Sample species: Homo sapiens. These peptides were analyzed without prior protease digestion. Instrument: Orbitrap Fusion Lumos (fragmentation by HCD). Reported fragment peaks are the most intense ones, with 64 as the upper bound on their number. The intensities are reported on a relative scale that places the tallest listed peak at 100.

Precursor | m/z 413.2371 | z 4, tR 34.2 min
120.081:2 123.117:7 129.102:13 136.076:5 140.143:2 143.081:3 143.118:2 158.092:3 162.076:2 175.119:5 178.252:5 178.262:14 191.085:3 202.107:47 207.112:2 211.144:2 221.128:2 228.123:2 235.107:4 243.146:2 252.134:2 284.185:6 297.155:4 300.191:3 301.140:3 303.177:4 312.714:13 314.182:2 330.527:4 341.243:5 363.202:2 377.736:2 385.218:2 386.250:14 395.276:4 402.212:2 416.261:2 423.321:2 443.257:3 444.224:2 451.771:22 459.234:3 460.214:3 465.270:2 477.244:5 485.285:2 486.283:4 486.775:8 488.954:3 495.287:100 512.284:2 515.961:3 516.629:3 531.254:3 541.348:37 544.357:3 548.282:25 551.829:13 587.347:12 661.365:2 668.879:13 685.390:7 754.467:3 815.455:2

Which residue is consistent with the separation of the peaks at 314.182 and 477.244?
The step is 163.062; tyrosine (Y) has residue mass 163.063 and matches it.

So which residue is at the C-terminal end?
It is arginine (R).

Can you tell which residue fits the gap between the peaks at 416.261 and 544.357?
The spacing of 128.096 matches lysine (K), whose residue mass is 128.095.

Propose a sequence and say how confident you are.
NAKYAISMARKIGAR
Posterior probability: 99%
Alternative assignments: none in contention

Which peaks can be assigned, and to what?
Imm-Y at 136.076, a2 at 158.092, y1 at 175.119, internal-YA-CO at 207.112, internal-YA at 235.107, b3-NH3 at 297.155, y3 at 303.177, b3 at 314.182, y9(3+) at 330.527, internal-AKY at 363.202, y7-NH3(2+) at 377.736, y7(2+) at 386.250, y4 at 416.261, y8-NH3(2+) at 443.257, y8(2+) at 451.771, b4-H2O at 459.234, b4-NH3 at 460.214, b4 at 477.244, y9-H2O(2+) at 486.283, y9-NH3(2+) at 486.775, y13(3+) at 488.954, y9(2+) at 495.287, b5-NH3 at 531.254, y5 at 544.357, b5 at 548.282, y10(2+) at 551.829, y11(2+) at 587.347, b6 at 661.365, y12(2+) at 668.879, y7-NH3 at 754.467